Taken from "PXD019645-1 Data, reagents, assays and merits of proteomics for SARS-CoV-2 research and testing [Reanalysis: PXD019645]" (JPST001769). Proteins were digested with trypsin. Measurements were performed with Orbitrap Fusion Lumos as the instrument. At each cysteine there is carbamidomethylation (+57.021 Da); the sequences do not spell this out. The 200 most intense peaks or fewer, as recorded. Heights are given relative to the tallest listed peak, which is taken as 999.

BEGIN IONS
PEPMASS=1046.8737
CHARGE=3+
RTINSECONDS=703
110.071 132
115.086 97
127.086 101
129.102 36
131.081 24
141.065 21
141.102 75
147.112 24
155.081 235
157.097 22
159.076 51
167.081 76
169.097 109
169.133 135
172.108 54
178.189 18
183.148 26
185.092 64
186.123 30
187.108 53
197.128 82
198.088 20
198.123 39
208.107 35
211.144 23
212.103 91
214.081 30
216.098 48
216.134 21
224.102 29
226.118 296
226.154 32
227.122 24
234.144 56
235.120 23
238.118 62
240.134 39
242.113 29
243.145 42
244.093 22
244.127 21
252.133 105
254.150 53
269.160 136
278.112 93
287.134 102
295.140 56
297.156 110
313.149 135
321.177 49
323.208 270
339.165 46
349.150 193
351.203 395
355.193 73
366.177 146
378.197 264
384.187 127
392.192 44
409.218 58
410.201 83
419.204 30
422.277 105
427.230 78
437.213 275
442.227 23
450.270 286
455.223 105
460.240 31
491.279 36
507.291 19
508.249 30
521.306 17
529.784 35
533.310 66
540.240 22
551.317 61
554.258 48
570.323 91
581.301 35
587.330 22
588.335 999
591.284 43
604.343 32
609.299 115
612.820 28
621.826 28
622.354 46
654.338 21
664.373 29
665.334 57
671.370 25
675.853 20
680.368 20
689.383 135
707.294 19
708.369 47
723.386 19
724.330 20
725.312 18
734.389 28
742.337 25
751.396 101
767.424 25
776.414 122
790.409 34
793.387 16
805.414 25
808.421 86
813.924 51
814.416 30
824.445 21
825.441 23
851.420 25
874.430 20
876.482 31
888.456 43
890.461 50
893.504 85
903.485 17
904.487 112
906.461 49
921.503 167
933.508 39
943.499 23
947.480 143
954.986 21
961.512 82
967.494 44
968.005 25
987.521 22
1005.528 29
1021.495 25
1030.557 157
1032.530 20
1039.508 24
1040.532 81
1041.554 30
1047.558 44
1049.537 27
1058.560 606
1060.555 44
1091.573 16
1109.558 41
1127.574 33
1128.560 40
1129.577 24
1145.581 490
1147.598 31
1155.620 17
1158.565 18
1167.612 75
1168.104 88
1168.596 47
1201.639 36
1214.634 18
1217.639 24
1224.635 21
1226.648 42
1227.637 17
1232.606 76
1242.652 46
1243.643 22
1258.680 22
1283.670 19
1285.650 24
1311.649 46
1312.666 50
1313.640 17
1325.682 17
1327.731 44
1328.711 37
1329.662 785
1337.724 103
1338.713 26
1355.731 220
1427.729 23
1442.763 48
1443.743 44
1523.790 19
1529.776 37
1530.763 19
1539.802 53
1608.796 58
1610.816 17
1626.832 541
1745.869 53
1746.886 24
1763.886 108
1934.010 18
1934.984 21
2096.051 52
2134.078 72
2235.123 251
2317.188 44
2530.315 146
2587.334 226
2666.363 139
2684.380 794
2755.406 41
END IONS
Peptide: ASAGPAPGPVVTAEGLHPSLPSPTGNSTPLGSSK 0.99
Modifications: none
Molecular formula: C136H220N38O47
Mass error: -0.0 ppm
Backbone bonds with an ion: 26 of 33
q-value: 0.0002
Observed mass: 3137.599 Da
Order not shown by the fragments: A1-S2, A3-G4, P9-V10, A13-E14, G15-L16, S19-L20, P23-T24
Annotated peaks: 147.112 y1 | 234.144 y2 | 321.177 y3 | 378.197 y4 | 491.279 y5 | 588.335 y6 | 689.383 y7 | 776.414 y8 | 890.461 y9 | 947.480 y10 | 1145.581 y12 | 1232.606 y13 | 1329.662 y14 | 665.334 y14^2 | 1529.776 y16 | 1626.832 y17 | 813.924 y17^2 | 1763.886 y18 | 1934.010 y20 | 967.494 y20^2 | 2134.078 y22 | 2235.123 y23 | 1167.612 y24^2 | 2530.315 y26 | 2587.334 y27 | 2684.380 y28 | 2755.406 y29 | 159.076 b2 | 287.134 b4 | 384.187 b5 | 455.223 b6 | 609.299 b8 | 805.414 b10 | 904.487 b11 | 1005.528 b12 | 129.102 y1-H2O | 216.134 y2-H2O | 570.323 y6-H2O | 671.370 y7-H2O | 1127.574 y12-H2O | 1128.560 y12-NH3 | 1311.649 y14-H2O | 1745.869 y18-H2O | 1109.558 y23-NH3^2 | 2317.188 y24-NH3 | 1285.650 y27-NH3^2 | 2666.363 y28-H2O | 141.065 b2-H2O | 212.103 b3-H2O | 366.177 b5-H2O | 437.213 b6-H2O | 591.284 b8-H2O | 987.521 b12-H2O | 1058.560 b13-H2O | 131.081 a2 | 427.230 a6 | 581.301 a8 | 127.086 internal GP-CO | 141.102 internal PA-CO | 155.081 internal GP | 157.097 internal PS-CO | 167.081 internal PS-H2O | 169.097 internal PA | 169.133 internal PV-CO | 183.148 internal LP-CO | 185.092 internal PS | 197.128 internal PV | 198.088 internal SAG-H2O | 211.144 internal LP | 216.098 internal SAG | 226.118 internal AGP | 235.120 internal HP | 252.133 internal PGP | 254.150 internal GPV | 297.156 internal AGPA | 313.149 internal SAGP | 351.203 internal PGPV | 442.227 internal PLGSS | 450.270 internal PGPVV | 551.317 internal PGPVVT | 554.258 internal PSPTGN | 110.071 imm H | 227.122 internal AGP iso1 | 1168.104 y24^2 iso1 | 1168.596 y24^2 iso2 | 1746.886 y18-H2O iso1